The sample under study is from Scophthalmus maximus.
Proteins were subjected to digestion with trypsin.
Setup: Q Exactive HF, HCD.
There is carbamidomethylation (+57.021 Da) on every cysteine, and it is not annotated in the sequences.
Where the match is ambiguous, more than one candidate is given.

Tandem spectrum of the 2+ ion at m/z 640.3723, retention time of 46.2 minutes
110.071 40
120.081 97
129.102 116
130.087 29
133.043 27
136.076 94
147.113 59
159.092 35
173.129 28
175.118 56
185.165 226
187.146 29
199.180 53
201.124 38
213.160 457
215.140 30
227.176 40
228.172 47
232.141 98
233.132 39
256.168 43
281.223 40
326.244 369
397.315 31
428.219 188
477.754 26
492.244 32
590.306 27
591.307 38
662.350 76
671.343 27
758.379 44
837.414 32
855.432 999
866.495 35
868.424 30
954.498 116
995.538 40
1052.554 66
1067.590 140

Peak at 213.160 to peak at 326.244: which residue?
The gap is 113.084, which matches leucine or isoleucine (L/I), residue mass 113.084.

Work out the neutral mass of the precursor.
Computed: 1278.730 Da. Method: (m/z − 1.00728) × 2.

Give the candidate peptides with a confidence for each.
IVIVPSINPDGR (99%)

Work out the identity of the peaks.
internal SI-CO = 173.129, y1 = 175.118, a2 = 185.165, internal SI = 201.124, b2 = 213.160, y2 = 232.141, b3 = 326.244, y8++ = 428.219, y9++ = 477.754, y6 = 671.343, y7 = 758.379, y8-H2O = 837.414, y8 = 855.432, y9 = 954.498, y10 = 1067.590

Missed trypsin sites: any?
None.

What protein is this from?
Carboxypeptidase D, a (cpda, A0A2U9B568), residues 1008 to 1019.

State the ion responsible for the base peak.
mz=855.432; ion=y8; description=the last 8 residues (PSINPDGR), charge 1+